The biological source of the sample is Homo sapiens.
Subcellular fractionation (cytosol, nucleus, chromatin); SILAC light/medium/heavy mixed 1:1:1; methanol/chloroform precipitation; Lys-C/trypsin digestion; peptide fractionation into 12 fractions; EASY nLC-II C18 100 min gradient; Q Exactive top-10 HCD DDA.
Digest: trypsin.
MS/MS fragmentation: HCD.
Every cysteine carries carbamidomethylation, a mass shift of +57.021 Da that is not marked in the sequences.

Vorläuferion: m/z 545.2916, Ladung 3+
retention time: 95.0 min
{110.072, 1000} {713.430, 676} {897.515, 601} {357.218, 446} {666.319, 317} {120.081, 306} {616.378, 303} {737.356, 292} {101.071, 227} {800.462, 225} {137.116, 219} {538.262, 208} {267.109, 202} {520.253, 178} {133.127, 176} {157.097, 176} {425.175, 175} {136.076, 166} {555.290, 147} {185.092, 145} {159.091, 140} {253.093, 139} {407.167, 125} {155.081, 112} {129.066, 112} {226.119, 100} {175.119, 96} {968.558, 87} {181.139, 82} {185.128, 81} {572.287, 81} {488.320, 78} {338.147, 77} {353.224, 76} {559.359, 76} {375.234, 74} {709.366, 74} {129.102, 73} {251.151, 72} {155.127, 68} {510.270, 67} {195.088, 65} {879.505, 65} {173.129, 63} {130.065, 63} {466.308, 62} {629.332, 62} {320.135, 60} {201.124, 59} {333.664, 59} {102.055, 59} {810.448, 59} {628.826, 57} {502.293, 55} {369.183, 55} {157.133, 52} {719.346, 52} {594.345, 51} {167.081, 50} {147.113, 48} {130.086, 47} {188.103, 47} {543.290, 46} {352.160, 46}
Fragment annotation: 101.07: imm. Q; 102.06: imm. E; 110.07: imm. H; 129.07: internal GA; 155.08: internal PG; 157.10: internal PS-CO; 157.13: internal AL-CO; 167.08: internal PS-H2O; 173.13: internal SL-CO; 175.12: y1; 185.09: internal PS; 185.13: internal AL; 201.12: internal SL; 226.12: internal PGA; 267.11: b2; 320.14: b3-H2O; 333.66: b6++; 338.15: b3; 357.22: y7++; 369.18: b7++; 375.23: y3; 407.17: b4-H2O; 425.18: b4; 488.32: y4; 510.27: a5; 520.25: b5-H2O; 538.26: b5; 559.36: y5; 616.38: y6; 666.32: b6; 709.37: a7; 713.43: y7; 719.35: b7-H2O; 737.36: b7; 800.46: y8; 879.51: y9-H2O; 897.52: y9; 968.56: y10
Proposed peptides:
  HEASLQAPSPGALLSR [firm, 99%]
Mods: none | Formula: C70H116N22O23 | Share of listed intensity explained: 74% | Cleavages seen: 13 of 15 | From protein: Mitogen-activated protein kinase-binding protein 1 (MAPKBP1, O60336) | Protein positions: 1208-1223 | Observed mass: 1632.853 Da | Residues whose order the peaks leave open: H1-E2, L14-S15